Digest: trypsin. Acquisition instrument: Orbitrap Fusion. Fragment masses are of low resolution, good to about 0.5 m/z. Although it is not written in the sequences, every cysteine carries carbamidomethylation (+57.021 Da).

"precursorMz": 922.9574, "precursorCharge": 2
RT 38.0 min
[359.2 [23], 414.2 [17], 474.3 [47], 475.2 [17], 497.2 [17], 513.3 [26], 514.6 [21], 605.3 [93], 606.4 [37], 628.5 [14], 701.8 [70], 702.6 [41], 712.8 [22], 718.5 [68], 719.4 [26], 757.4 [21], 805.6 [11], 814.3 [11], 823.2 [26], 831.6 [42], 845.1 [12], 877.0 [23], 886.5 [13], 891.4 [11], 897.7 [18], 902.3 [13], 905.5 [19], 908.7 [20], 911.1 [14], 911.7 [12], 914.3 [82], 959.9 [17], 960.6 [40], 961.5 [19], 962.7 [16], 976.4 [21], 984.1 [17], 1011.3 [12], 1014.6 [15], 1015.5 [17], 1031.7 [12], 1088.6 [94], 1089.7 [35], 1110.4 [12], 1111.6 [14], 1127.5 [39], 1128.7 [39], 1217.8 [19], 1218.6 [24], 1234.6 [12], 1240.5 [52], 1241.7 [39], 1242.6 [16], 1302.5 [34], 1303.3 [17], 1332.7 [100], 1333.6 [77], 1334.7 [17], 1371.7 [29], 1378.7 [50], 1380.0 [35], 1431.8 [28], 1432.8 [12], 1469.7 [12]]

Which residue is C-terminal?
Arginine, written R.

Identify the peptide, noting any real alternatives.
{"AEVNVDEGAEIIMDAIR": "99%"}

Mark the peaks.
y3	359.2
b4	414.2
y4	474.3
y4 isotope	475.2
b5	513.3
y5	605.3
y5 isotope	606.4
b6	628.5
y6	718.5
y6 isotope	719.4
b7	757.4
y15²⁺	823.2
y7	831.6
precursor-H2O²⁺	914.3
y8	960.6
y8 isotope	961.5
y9-NH3 or b10	1014.6
y9	1031.7
y10	1088.6
y10 isotope	1089.7
b11	1127.5
y11	1217.8
b12	1240.5
b12 isotope	1241.7
y12	1332.7
y12 isotope	1333.6
b13	1371.7
y13	1431.8
y13 isotope	1432.8
b14-NH3	1469.7

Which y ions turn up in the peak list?
y3, y4, y5, y6, y7, y8, y9, y10, y11, y12, y13 and y15.

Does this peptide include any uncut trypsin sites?
None present.